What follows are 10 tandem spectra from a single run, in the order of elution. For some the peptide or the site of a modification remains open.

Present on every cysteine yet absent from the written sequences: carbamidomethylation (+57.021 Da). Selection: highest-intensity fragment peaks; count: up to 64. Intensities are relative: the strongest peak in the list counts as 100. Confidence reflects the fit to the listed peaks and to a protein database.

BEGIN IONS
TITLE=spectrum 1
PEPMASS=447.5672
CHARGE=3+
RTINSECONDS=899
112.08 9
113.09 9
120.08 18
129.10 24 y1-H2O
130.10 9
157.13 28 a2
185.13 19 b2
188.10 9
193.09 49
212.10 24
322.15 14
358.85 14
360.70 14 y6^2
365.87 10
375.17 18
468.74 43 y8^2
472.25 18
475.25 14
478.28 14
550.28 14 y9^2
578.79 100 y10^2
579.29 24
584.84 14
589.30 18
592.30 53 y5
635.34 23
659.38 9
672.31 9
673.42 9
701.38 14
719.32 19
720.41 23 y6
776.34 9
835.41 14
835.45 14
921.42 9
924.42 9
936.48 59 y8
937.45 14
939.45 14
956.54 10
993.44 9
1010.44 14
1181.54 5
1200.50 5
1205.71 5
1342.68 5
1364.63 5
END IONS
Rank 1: ALGYTDKPNYAK
Confidence in the match: 90%
Other possibilities: none
Mods: none
Precursor error: +1.9 ppm
Stretches of unproven order: A1-L2, T5-D6, P8-K12

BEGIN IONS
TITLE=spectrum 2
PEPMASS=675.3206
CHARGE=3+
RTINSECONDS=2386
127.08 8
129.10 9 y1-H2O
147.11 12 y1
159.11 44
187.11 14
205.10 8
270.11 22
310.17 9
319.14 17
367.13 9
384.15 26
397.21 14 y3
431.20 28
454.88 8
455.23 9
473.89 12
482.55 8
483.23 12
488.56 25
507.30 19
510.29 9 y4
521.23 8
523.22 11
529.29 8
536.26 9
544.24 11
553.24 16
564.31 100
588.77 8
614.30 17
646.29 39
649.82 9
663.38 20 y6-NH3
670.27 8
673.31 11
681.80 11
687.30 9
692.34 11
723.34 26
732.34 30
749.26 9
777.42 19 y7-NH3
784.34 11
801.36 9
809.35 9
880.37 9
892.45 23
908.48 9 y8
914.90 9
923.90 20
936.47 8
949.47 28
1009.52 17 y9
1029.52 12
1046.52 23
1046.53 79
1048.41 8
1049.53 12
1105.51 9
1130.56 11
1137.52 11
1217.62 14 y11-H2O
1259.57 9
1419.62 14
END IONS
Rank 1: VTATDADDPETNNGIISYK
Confidence in the match: 90%
Other possibilities: none
Mods: none
Precursor error: +0.9 ppm
Stretches of unproven order: V1-E10, N12-I15, S17-Y18

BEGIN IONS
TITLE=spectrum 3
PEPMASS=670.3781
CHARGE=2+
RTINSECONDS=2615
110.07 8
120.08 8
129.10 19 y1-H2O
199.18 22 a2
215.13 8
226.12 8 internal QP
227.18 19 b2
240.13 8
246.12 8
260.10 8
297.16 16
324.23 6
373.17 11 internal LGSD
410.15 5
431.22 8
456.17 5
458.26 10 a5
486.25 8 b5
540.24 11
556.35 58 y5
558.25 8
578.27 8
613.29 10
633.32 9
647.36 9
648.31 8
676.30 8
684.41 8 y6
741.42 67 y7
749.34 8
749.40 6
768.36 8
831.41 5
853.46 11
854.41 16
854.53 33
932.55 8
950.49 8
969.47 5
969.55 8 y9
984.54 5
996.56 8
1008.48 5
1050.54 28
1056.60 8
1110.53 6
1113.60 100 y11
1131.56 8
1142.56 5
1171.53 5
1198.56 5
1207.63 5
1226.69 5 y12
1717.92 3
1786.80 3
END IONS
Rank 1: LLGSDIGQPQALK
Confidence in the match: 90%
Other possibilities: none
Mods: none
Precursor error: -6.8 ppm
Stretches of unproven order: G3-S4, P9-K13

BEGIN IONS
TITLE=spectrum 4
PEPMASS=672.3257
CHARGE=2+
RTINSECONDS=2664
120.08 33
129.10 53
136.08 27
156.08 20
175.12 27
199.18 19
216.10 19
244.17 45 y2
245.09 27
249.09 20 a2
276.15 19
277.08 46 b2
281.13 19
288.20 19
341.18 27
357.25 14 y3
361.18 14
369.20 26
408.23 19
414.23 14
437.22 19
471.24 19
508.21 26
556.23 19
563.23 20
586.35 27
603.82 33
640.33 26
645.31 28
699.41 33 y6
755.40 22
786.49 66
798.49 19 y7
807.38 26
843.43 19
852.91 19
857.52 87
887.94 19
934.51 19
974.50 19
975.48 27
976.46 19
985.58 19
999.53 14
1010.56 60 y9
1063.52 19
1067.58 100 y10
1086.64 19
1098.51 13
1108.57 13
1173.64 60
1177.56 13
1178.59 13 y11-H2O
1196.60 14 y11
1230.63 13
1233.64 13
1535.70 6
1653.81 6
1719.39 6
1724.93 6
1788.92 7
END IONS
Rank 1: M[+15.9949]EGPDVDINLPK
Confidence in the match: 99%
Other possibilities: none
Mods: oxidation on M1
Precursor error: -5.2 ppm
Stretches of unproven order: P4-D5, D7-N9, P11-K12

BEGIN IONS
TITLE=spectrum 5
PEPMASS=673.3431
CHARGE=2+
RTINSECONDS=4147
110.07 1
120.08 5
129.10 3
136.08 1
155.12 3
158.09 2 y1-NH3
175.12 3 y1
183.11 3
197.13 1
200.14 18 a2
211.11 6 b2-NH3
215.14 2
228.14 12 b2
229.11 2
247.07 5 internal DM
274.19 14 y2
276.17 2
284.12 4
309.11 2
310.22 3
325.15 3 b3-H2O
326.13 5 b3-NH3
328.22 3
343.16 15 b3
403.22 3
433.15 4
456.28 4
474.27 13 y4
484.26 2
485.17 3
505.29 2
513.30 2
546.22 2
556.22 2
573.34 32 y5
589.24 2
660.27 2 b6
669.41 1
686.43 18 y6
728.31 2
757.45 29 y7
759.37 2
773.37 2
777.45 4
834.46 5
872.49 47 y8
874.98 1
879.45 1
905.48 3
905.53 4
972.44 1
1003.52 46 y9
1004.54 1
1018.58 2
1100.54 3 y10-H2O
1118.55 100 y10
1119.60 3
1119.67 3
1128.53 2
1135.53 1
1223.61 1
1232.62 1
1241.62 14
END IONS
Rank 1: NLDMDAIVAEVR
Confidence in the match: 99%
Other possibilities: none
Mods: none
Precursor error: +0.7 ppm
Stretches of unproven order: N1-L2, A9-E10

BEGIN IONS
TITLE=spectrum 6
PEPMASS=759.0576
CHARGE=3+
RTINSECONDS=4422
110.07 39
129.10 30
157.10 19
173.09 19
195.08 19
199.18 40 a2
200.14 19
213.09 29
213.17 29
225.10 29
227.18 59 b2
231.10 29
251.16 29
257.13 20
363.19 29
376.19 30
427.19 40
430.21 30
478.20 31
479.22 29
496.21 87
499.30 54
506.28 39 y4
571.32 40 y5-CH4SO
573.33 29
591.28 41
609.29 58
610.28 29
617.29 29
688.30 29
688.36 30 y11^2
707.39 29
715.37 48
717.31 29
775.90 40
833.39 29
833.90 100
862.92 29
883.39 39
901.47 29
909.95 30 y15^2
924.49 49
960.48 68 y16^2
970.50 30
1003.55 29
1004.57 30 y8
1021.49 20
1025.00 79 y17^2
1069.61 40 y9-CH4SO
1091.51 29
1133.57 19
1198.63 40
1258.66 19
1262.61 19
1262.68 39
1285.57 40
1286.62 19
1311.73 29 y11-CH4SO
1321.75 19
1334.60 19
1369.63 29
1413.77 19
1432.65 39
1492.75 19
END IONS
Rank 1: LLETSNNQLEEQIKEALM[+15.9949]R
Confidence in the match: 90%
Other possibilities: none
Mods: oxidation on M18
Precursor error: -0.7 ppm
Stretches of unproven order: S5-Q8, L9-E11, Q12-E15, A16-R19

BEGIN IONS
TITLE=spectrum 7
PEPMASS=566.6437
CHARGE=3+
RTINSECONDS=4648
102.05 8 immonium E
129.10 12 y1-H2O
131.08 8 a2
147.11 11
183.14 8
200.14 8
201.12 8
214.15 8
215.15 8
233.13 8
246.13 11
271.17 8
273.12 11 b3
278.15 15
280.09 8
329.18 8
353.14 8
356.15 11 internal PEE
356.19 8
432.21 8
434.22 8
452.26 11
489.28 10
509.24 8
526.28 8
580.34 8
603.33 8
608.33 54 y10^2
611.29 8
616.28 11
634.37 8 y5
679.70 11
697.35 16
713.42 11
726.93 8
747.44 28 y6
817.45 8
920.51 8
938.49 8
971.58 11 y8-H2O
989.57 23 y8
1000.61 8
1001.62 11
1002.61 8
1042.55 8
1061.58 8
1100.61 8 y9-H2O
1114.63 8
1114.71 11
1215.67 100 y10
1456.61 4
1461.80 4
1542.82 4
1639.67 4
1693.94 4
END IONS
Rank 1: TGNPIPEELLDKLMK
Confidence in the match: 90%
Other possibilities: none
Mods: none
Precursor error: +1.4 ppm
Stretches of unproven order: T1-N3, P4-I5, P6-E7, E8-L9, D11-K15

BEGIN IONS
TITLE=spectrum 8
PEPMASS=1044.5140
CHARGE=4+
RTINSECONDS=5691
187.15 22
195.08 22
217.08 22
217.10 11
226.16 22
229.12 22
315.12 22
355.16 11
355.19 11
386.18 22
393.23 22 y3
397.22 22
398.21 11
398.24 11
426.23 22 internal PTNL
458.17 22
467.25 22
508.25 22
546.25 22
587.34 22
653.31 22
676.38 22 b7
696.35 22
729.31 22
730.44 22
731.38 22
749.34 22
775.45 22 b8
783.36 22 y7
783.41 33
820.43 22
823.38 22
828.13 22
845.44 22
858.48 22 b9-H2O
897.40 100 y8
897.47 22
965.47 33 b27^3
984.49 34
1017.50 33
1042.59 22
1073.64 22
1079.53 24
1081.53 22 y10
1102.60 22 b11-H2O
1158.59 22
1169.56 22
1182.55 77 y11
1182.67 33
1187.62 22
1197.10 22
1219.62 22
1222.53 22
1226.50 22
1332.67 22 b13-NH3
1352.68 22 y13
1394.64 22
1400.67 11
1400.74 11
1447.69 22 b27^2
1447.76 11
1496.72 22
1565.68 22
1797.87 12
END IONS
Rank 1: AALPSHVVTMLDNFPTNLHPM[+15.9949]SQFSAAVTALNSESSFAR
Confidence in the match: 30%
Other possibilities: AALPSHVVTM[+15.9949]LDNFPTNLHPMSQFSAAVTALNSESSFAR 30%
These differ only in where the modification sits.

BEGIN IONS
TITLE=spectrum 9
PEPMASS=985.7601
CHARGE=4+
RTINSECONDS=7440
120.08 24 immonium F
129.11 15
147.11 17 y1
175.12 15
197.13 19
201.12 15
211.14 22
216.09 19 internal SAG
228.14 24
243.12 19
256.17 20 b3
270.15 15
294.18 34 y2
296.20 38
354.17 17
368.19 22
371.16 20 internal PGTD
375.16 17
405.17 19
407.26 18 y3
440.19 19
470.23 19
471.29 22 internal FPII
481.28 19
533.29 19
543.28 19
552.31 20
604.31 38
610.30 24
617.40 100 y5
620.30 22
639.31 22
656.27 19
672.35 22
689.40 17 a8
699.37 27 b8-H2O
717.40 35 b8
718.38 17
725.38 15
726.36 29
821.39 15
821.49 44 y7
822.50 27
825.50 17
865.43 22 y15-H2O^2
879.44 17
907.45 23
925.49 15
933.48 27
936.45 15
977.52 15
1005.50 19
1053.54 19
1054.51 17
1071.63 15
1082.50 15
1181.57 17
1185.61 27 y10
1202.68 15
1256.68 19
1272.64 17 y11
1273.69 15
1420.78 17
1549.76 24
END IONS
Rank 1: AIAFSAGVPVVPGTDGPISSLQQAQEFSNSYGFPIIFK
Confidence in the match: 60%
Other possibilities: none

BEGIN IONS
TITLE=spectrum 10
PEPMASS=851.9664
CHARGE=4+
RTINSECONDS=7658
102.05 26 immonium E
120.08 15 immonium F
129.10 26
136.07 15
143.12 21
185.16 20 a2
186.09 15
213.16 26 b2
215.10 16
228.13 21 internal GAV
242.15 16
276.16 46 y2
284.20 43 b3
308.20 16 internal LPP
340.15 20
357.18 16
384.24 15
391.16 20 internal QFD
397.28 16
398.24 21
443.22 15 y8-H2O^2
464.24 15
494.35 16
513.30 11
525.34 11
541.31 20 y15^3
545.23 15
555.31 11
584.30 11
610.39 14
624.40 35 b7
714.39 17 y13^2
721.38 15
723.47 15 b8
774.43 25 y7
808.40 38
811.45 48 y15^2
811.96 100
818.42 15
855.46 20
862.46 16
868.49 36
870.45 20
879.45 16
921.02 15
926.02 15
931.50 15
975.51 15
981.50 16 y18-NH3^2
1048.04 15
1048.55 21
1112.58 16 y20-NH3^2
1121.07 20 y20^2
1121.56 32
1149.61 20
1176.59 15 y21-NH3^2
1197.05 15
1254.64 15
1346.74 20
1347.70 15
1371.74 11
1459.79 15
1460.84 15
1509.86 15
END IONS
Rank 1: IVAVIGAVVDVQFDEDLPPILNALEVAGRDTR
Confidence in the match: 90%
Other possibilities: none
Mods: none
Precursor error: +0.4 ppm
Stretches of unproven order: I1-V2, V4-A7, V9-Q12, F13-L17, I20-E25, V26-D30, T31-R32

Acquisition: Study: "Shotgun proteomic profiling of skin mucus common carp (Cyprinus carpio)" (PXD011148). Sample from Cyprinus carpio. Sample conditions: material: skin mucus; treatment: Ichthyophthirius multifiliis exposure by cohabitation; time: 9 days post-exposure; group: exposed 9 days. Digest: trypsin. The instrument was TripleTOF 5600.